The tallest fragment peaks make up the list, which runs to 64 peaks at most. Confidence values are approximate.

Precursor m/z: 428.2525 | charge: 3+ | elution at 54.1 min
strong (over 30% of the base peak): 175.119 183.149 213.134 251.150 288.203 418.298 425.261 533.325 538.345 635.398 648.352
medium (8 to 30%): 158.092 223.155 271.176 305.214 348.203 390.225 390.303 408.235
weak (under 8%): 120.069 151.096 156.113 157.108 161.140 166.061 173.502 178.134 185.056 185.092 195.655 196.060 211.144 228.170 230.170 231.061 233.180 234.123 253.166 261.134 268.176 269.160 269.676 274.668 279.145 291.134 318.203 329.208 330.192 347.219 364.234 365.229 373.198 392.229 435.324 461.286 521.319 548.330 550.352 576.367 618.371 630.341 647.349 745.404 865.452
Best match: (+304.21)-LDDPLHLR
ID confidence: very high
Formula: C51[13C]7H96N14[15N]2O16
Mass error: -0.7 ppm
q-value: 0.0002
Explained peaks:
157.108 y1-H2O
158.092 y1-NH3
175.119 y1
183.149 internal PL-CO
211.144 internal PL
213.134 y3²⁺
223.155 internal LH-CO
231.061 internal DD
251.150 internal LH
269.676 y4²⁺
271.176 y2-NH3
288.203 y2
305.214 whole tag
318.203 y5²⁺
348.203 internal PLH
364.234 internal LHL
390.303 a1
408.235 y3-NH3
418.298 b1
425.261 y3
461.286 internal PLHL
521.319 y4-NH3
533.325 b2
538.345 y4
618.371 y5-NH3
630.341 b3-H2O
635.398 y5
648.352 b3
745.404 b4
865.452 y7

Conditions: The analysed material came from Rattus norvegicus. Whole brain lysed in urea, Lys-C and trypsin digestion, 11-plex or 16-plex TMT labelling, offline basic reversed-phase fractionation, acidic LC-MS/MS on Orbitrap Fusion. Sample conditions: material: whole brain. Proteolysis: trypsin. Instrument: Orbitrap Fusion, HCD.